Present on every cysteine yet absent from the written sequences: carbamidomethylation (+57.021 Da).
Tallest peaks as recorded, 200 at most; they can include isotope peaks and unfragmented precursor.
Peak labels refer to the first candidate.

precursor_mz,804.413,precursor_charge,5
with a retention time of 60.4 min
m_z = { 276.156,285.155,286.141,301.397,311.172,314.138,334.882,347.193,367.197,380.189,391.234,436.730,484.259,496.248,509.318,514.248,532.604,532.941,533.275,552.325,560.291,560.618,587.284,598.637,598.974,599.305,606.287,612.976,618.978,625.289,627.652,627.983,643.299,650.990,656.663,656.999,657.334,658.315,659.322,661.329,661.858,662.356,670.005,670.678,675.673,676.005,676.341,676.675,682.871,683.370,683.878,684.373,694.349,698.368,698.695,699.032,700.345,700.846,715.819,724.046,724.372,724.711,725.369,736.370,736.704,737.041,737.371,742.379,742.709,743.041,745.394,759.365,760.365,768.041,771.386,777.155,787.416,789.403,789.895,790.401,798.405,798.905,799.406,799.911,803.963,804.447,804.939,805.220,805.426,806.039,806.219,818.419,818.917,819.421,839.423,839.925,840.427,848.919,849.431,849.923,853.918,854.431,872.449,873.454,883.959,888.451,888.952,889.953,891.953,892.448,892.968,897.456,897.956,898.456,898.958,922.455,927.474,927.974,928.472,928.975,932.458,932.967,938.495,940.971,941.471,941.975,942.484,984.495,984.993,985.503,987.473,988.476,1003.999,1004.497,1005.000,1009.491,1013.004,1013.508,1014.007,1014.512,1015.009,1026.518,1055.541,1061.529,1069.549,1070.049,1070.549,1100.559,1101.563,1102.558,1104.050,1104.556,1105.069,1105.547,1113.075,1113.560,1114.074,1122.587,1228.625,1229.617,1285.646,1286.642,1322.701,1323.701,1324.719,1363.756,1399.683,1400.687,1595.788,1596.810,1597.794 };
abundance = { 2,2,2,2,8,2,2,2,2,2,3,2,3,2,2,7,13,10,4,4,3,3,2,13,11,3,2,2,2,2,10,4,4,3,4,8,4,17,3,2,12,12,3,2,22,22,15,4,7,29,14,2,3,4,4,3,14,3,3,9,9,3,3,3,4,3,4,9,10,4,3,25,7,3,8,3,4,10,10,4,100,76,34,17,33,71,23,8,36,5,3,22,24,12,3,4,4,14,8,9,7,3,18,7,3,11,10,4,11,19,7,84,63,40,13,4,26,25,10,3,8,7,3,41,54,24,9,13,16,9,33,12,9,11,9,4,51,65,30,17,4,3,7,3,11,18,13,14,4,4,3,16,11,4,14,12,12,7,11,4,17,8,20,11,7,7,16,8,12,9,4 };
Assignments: 276.156: y(2); 347.193: y(3); 484.259: y(4); 286.141: y(5)^2; 658.315: y(6); 759.365: y(7); 380.189: y(7)^2; 872.449: y(8); 436.730: y(8)^2; 987.473: y(9); 1100.559: y(10); 1228.625: y(12); 1285.646: y(13); 1399.683: y(14); 700.345: y(14)^2; 1595.788: y(16); 798.405: y(16)^2; 532.604: y(16)^3; 848.919: y(17)^2; 897.456: y(18)^2; 598.637: y(18)^3; 940.971: y(19)^2; 627.652: y(19)^3; 932.458: y(28)^3; 514.248: b(5); 643.299: b(6); 771.386: b(7); 1322.701: b(12); 661.858: b(12)^2; 818.419: b(15)^2; 891.953: b(16)^2; 927.474: b(17)^2; 984.495: b(18)^2; 656.663: b(18)^3; 1013.004: b(19)^2; 675.673: b(19)^3; 1069.549: b(20)^2; 1113.075: b(21)^2; 742.379: b(21)^3; 854.431: y(8)-H2O; 789.403: y(16)-H2O^2; 789.895: y(16)-NH3^2; 839.925: y(17)-H2O^2; 888.451: y(18)-H2O^2; 367.197: b(4)-H2O; 496.248: b(5)-H2O; 625.289: b(6)-H2O; 745.394: b(14)-NH3^2; 1003.999: b(19)-H2O^2; 1104.050: b(21)-H2O^2; 1104.556: b(21)-NH3^2; 285.155: int(NGL); 311.172: int(PVN); 552.325: int(PQRAV); 532.941: y(16)^3+i; 533.275: y(16)^3+2i; 598.974: y(18)^3+i; 599.305: y(18)^3+2i; 627.983: y(19)^3+i; 656.999: b(18)^3+i; 657.334: b(18)^3+2i; 659.322: y(6)+i; 662.356: b(12)^2+i; 676.005: b(19)^3+i; 676.341: b(19)^3+2i; 676.675: b(19)^3+3i; 700.846: y(14)^2+i; 742.709: b(21)^3+i; 743.041: b(21)^3+2i; 760.365: y(7)+i; 790.401: y(16)-NH3^2+i; 798.905: y(16)^2+i; 799.406: y(16)^2+2i; 799.911: y(16)^2+3i; 818.917: b(15)^2+i; 819.421: b(15)^2+2i; 840.427: y(17)-H2O^2+i; 873.454: y(8)+i; 888.952: y(18)-H2O^2+i; 892.448: b(16)^2+i; 897.956: y(18)^2+i; 898.456: y(18)^2+2i; 898.958: y(18)^2+3i; 927.974: b(17)^2+i; 928.472: b(17)^2+2i; 928.975: b(17)^2+3i; 941.471: y(19)^2+i; 941.975: y(19)^2+2i; 942.484: y(19)^2+3i; 984.993: b(18)^2+i; 985.503: b(18)^2+2i; 988.476: y(9)+i; 1004.497: b(19)-H2O^2+i; 1005.000: b(19)-H2O^2+2i; 1013.508: b(19)^2+i; 1014.007: b(19)^2+2i; 1014.512: b(19)^2+3i; 1070.049: b(20)^2+i; 1070.549: b(20)^2+2i; 1101.563: y(10)+i; 1102.558: y(10)+2i; 1286.642: y(13)+i; 1323.701: b(12)+i; 1400.687: y(14)+i
Plausible peptides:
1. SPSIEEKPQRAVPSEFANGLSPTPVNGGALDLTSSHAEK: high, 99%
Modified residues: none; Formula: C173H277N49O61; Share of listed intensity explained: 77%; Backbone bonds with an ion: 26 of 38; Source protein: Sal-like protein 1 (SALL1, Q9NSC2); Protein's organism: Homo sapiens; Precursor neutral mass: 4017.029 Da; Residues the ladder does not order: S1-E5, P8-A11, P13-E15, P24-V25, G28-A29, E38-K39

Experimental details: Source species: Homo sapiens. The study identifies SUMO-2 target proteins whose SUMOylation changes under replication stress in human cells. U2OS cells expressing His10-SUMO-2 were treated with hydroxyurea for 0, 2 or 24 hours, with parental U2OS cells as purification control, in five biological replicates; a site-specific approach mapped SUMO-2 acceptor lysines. Sample conditions: strain: U2OS; treatment: hydroxyurea; time: 2 h; extract: His10-SUMO-2 conjugate purification (denaturing). Proteolytic enzyme: trypsin. The experiment used HCD for fragmentation.